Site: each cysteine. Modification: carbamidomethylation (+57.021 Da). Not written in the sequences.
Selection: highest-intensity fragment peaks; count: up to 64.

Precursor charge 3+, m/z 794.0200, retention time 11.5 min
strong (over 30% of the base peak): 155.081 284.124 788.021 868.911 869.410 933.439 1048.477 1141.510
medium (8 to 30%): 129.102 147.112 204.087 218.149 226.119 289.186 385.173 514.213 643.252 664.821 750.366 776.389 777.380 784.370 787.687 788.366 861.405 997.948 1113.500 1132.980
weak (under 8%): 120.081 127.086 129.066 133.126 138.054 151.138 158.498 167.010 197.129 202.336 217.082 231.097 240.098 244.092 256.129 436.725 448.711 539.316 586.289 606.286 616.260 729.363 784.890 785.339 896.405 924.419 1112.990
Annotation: y1 +K = 147.112 | y2 +A = 218.149 | y3 +A = 289.186 | y16(2+) = 868.911 | y17(2+) +E = 933.439 | y18(2+) +E = 997.948 | y19(2+) +T = 1048.477 | y20(2+) +E = 1112.990 | y21(2+) +G = 1141.510 | b2 +PG = 155.081 | b3 +E = 284.124 | b4 +T = 385.173 | b5 +E = 514.213 | b6 +E = 643.252 | b8 +PR = 896.405 | b8(2+) = 448.711 | b16(2+) = 924.419 | y1-18 = 129.102 | y21-17(2+) = 1132.980 | a2 = 127.086 | a3 = 256.129 | p-18(3+) = 787.687 | p-17(3+) = 788.021 | internal-ET = 231.097 | internal-QD = 244.092 | y16(2+) iso1 = 869.410 | y20(2+) iso1 = 1113.500
First choice: PGETEEPRPPEQQDQEGGEAAK as its M+1 isotope [90%]
Modified residues: none | Chemical formula: C97H151N29O41 | Monoisotopic mass: 2378.0622 Da | Share of listed intensity explained: 75% | Bonds covered: 11 of 21 | Source protein: E3 ubiquitin-protein ligase ZFP91 (ZFP91, Q96JP5) | Observed mass: 2379.038 Da (M+1 peak) | Stretches of unproven order: P7-R8, P9-E16, G17-E19

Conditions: Origin (species): Homo sapiens. Recorded for this sample: material: cells. The digesting enzyme was trypsin. The method of fragmentation was HCD.